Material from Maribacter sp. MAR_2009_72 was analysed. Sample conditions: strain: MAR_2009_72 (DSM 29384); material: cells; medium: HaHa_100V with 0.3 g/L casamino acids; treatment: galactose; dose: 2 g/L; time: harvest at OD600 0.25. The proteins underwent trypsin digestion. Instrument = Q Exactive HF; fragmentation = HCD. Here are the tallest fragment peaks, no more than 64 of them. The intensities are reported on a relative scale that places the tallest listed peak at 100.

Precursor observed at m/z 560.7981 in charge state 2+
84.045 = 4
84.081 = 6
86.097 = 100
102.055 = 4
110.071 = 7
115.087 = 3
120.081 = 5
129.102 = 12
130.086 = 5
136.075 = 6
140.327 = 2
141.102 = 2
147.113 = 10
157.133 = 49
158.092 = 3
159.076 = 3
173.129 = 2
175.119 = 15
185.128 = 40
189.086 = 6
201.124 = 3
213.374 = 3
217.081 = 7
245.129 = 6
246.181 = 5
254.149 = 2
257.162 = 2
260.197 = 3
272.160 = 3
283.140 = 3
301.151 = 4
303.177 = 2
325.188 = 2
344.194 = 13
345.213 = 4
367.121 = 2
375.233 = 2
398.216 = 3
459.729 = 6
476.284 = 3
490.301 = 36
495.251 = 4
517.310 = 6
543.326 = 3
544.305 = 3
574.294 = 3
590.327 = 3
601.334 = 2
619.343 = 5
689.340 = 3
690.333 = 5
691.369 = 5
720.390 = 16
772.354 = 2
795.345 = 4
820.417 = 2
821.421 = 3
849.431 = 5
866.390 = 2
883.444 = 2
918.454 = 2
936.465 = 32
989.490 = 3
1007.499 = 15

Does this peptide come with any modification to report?
No.

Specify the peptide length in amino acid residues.
10 amino acid residues.

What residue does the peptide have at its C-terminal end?
K (lysine).

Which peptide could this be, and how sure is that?
IASETEPFVK (confidence 99%)

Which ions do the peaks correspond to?
imm(E-H2O)	84.045
imm(K-NH3)	84.081
imm(L/I)	86.097
imm(E)	102.055
imm(F)	120.081
y_1-H2O	129.102
y_1-NH3	130.086
y_1	147.113
a_2	157.133
AS internal	159.076
b_2	185.128
SE-CO internal	189.086
SE internal	217.081
PF internal	245.129
y_2	246.181
b_3-H2O	254.149
b_3	272.160
PFV internal	344.194
y_8-H2O^2	459.729
y_4	490.301
y_9-H2O^2	495.251
y_5-H2O	601.334
y_5	619.343
y_6	720.390
y_7	849.431
y_8-H2O	918.454
y_8	936.465
y_9-H2O	989.490
y_9	1007.499